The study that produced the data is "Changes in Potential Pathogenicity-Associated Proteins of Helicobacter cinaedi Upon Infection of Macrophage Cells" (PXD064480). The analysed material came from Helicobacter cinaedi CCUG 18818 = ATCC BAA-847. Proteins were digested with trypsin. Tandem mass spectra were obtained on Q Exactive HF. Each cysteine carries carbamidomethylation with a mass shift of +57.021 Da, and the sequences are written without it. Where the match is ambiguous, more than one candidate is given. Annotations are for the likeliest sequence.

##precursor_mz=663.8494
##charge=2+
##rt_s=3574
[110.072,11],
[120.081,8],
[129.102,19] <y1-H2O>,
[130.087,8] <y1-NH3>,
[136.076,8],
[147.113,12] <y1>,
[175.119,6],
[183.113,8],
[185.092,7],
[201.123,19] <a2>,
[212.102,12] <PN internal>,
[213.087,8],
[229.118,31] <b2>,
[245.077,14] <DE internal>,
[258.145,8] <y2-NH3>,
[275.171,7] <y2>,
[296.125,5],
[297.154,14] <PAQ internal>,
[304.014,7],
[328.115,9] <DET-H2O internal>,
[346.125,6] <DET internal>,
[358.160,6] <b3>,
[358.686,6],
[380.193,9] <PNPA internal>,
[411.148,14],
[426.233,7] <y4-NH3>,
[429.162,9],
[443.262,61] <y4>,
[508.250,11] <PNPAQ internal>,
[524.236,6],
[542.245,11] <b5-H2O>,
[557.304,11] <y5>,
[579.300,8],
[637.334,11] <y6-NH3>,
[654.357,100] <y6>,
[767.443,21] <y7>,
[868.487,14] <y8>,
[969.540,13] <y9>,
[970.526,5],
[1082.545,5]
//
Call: IDETTLPNPAQK (firm, 99%)
Modified residues: none | Formula: C57H95N15O21 | Calculated monoisotopic mass: 1325.6827 Da | Error: +1.2 ppm | Matched intensity: 78% | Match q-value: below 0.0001 | Species: Helicobacter cinaedi